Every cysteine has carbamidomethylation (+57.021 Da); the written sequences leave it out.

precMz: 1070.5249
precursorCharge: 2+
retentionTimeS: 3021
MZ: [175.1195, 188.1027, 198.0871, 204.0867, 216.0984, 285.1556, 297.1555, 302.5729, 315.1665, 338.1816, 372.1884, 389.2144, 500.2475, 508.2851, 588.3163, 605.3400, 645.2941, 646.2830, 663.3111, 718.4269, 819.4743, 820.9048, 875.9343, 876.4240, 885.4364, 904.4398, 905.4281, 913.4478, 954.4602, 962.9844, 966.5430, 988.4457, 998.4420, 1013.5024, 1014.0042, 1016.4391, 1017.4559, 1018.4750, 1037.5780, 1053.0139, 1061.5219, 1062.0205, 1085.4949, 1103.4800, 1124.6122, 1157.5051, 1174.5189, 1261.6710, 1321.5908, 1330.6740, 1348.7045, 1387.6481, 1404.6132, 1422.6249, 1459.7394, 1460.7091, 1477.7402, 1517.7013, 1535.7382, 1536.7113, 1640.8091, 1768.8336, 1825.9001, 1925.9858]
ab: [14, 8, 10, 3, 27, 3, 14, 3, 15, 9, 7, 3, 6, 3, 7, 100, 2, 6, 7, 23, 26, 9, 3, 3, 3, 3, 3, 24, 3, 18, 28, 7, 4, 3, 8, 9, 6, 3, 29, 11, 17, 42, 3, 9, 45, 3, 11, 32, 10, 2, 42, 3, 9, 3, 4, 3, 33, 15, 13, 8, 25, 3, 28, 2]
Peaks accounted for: 175.1195 is y1 +R, 338.1816 is y2 +Y, 508.2851 is y4 +GL, 605.3400 is y5 +P, 718.4269 is y6 +L, 819.4743 is y7 +T, 966.5430 is y8 +F, 1124.6122 is y10 +TG, 1261.6710 is y11 +H, 1348.7045 is y12 +S, 1477.7402 is y13 +E, 1640.8091 is y14 +Y, 820.9048 is y14²⁺, 1825.9001 is y16 +GQ, 913.4478 is y16²⁺, 962.9844 is y17²⁺ +V, 1013.5024 is y18²⁺ +T, 216.0984 is b2 +NT, 315.1665 is b3 +V, 372.1884 is b4 +G, 500.2475 is b5 +Q, 663.3111 is b6 +Y, 1016.4391 is b9 +ESH, 1174.5189 is b11 +TG, 1321.5908 is b12 +F, 1422.6249 is b13 +T, 588.3163 is y5-NH3, 1459.7394 is y13-H2O, 1460.7091 is y13-NH3, 875.9343 is y15-H2O²⁺, 876.4240 is y15-NH3²⁺, 904.4398 is y16-H2O²⁺, 198.0871 is b2-H2O, 297.1555 is b3-H2O, 645.2941 is b6-H2O, 646.2830 is b6-NH3, 998.4420 is b9-H2O, 1404.6132 is b13-H2O, 1517.7013 is b14-H2O, 188.1027 is a2, 988.4457 is a9, 1061.5219 is p-H2O²⁺, 1062.0205 is p-NH3²⁺, 285.1556 is int(VGQ), 1014.0042 is y18²⁺+i
Rank 1: NTVGQYESHTGFTLPGLYR - confident, 99%
Formula: C96H142N26O30
Matched intensity: 87%
Observed mass: 2139.035 Da
Residues whose order the peaks leave open: T10-G11, G16-L17

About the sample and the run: The protein sample was treated with trypsin for digestion. Spectra were acquired on Q Exactive HF.